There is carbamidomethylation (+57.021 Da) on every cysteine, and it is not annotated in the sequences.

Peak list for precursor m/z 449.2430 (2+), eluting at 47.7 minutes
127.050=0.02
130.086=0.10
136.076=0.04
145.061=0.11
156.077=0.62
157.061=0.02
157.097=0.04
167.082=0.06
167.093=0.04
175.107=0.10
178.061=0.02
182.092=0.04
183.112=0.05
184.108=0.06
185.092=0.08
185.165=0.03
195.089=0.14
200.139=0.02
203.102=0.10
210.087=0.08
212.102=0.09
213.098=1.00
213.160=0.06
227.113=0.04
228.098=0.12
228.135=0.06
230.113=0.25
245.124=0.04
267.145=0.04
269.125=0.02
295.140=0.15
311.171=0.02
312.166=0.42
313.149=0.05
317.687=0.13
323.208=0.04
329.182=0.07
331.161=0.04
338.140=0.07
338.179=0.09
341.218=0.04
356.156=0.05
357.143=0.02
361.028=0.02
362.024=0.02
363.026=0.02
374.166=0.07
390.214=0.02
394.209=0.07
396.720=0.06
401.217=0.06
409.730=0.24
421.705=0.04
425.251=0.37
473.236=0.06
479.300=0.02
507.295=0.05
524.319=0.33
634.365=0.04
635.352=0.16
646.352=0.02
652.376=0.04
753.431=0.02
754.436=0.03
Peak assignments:
213.098: y2
156.077: y1
312.166: y3
425.251: y4
524.319: y5
230.113: int(TQ)
635.352: y6-NH3
195.089: y2-H2O
228.098: b2-H2O
145.061: b1
212.102: int(TQ-H2O)
374.166: b3
329.182: int(TQV)
213.160: int(VL)
473.236: b4
228.135: int(QV)
356.156: b3-H2O
341.218: int(QVL)
157.097: int(VG)
652.376: y6
185.165: int(VL-CO)
200.139: int(QV-CO)
311.171: int(TQV-H2O)
753.431: y7
357.143: b3-NH3
Best match: [Carbamyl]-TTQVLVGH (high)
Precursor mass error: -0.1 ppm
Protein match: Protein adenylyltransferase FICD (FICD, Q9BVA6)
Position in protein: 311-318
Species: Homo sapiens
Measured neutral mass: 896.471 Da
Order taken from the database: none

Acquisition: In terms of species, the sample is from Homo sapiens. Ion dissociation was performed by HCD.